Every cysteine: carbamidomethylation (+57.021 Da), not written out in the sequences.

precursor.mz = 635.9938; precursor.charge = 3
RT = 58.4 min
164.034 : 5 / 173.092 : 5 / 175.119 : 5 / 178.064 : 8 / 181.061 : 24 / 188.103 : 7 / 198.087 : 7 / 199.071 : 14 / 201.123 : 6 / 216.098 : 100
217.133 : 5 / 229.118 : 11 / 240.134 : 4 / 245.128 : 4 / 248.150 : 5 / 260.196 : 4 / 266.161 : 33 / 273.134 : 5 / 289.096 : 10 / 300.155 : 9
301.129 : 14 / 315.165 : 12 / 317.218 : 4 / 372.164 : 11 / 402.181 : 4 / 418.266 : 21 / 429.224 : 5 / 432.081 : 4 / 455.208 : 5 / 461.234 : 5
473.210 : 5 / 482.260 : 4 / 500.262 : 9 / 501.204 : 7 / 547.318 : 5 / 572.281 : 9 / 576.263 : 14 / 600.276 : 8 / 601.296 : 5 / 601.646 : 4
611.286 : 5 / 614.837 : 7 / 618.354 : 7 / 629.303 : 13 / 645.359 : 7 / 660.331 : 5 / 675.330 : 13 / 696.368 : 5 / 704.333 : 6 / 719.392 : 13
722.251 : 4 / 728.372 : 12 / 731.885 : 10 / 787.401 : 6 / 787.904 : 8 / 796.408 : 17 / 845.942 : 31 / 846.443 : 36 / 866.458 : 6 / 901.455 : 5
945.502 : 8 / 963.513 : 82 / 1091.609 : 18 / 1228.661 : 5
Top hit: SQVEAYHKPFTAETGIK (99%)
Modified residues: none | Calculated mass: 1904.9632 Da | Precursor mass error: -1.9 ppm | Backbone bonds with an ion: 12 of 16 | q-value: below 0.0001 | Taxon: Ruegeria pomeroyi | Stretches of unproven order: S1-Q2, T11-E13, I16-K17
What each peak is:
173.092 → int. TA
188.103 → a2
198.087 → b2-H2O
199.071 → b2-NH3
201.123 → y4-NH3++
216.098 → b2
217.133 → int. PF-CO
229.118 → int. VE
245.128 → int. PF
260.196 → y2
266.161 → int. HK
273.134 → int. YH-CO
300.155 → int. VEA
301.129 → int. YH
315.165 → b3
317.218 → y3
372.164 → int. AYH
418.266 → y4
429.224 → int. YHK
482.260 → y9++
500.262 → int. AYHK
614.837 → y11++
696.368 → y12++
719.392 → y7
731.885 → y13++
787.401 → y14-H2O++
787.904 → y14-H2O++ iso1
796.408 → y14++
845.942 → y15++
846.443 → y15++ iso1
866.458 → y8
901.455 → y16-NH3++
945.502 → y9-H2O
963.513 → y9
1091.609 → y10
1228.661 → y11

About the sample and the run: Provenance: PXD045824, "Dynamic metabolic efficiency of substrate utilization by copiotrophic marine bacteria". The study's record names Alteromonas macleodii and Ruegeria pomeroyi DSS-3. Experimental condition: strain: DSS-3; material: cells; medium: acetate. Protein cleavage by trypsin. Acquisition was done on Orbitrap Fusion.